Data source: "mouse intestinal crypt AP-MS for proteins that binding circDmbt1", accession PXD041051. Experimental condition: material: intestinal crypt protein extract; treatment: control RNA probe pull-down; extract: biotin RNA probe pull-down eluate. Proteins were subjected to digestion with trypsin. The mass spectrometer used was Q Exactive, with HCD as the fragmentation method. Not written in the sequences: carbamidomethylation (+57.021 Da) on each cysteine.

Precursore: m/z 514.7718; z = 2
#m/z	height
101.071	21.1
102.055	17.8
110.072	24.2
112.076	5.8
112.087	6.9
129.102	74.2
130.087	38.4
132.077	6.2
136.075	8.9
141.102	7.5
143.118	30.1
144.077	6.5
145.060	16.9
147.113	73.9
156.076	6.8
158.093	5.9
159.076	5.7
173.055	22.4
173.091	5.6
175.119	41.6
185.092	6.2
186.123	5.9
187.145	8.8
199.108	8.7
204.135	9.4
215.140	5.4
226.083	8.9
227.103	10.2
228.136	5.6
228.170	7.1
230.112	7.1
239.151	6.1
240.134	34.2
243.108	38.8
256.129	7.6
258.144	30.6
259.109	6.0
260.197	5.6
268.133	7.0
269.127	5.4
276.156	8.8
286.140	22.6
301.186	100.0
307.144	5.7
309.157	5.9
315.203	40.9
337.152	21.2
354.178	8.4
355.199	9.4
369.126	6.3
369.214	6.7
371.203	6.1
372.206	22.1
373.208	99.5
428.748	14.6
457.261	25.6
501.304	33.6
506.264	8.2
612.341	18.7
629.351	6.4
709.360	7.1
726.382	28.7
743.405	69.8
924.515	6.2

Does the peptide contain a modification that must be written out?
No.

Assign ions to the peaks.
imm Q (101.07); imm E (102.06); y1-H2O (129.10); y1-NH3 (130.09); a2 (145.06); y1 (147.11); b2 (173.06); PE-CO internal (199.11); PE internal (227.10); LN internal (228.14); NQ internal (243.11); a3 (258.14); b3-H2O (268.13); y2 (276.16); b3 (286.14); y3-H2O (355.20); NQK internal (371.20); y6++ (372.21); y3 (373.21); y7++ (428.75); y8++ (457.26); y4 (501.30); p-NH3++ (506.26); y5-NH3 (612.34); y6-NH3 (726.38); y6 (743.41)

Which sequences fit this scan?
DGLNQKPEK, 99%